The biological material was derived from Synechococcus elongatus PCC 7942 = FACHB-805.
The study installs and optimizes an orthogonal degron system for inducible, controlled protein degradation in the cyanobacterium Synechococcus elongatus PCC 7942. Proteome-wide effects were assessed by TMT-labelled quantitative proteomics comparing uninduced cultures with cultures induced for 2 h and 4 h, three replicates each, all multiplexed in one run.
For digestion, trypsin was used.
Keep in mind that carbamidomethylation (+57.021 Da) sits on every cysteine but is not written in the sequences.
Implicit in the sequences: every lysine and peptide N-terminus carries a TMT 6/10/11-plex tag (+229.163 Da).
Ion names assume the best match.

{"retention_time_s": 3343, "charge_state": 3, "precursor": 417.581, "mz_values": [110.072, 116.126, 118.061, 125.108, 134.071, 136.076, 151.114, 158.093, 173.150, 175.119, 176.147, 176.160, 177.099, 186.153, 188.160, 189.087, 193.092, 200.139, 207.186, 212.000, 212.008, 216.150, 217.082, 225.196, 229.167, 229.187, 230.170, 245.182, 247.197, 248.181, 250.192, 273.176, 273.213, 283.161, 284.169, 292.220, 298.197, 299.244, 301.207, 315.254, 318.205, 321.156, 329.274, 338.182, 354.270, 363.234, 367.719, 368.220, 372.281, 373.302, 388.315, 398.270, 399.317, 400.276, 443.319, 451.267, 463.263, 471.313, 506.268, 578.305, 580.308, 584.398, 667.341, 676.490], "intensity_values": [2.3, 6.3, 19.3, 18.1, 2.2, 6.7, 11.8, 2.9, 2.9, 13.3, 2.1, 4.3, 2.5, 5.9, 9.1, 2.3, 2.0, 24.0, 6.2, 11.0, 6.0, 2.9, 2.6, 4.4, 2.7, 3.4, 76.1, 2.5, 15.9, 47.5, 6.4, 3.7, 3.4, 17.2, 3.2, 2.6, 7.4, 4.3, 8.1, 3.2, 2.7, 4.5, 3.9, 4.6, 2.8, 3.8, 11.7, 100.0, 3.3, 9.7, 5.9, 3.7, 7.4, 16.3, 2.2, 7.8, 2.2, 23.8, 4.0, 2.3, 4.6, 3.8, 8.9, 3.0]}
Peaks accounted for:
175.119: y1 +R
338.182: y2 +Y
451.267: y3 +L
580.308: y4 +E
667.341: y5 +S
301.207: b1 +A
400.276: b2 +V
471.313: b3 +A
584.398: b4 +L
158.093: y1-NH3
321.156: y2-NH3
273.213: a1
372.281: a2
443.319: a3
136.076: imm(Y)
230.170: whole tag
Shortlist:
1. AVALSELYR (0.99)
Modifications: only the fixed ones | Theoretical neutral mass: 1249.7233 Da | Backbone bonds with an ion: 8 of 8 | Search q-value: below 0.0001 | Precursor neutral mass: 1249.721 Da | Order not fixed by the main ion series: none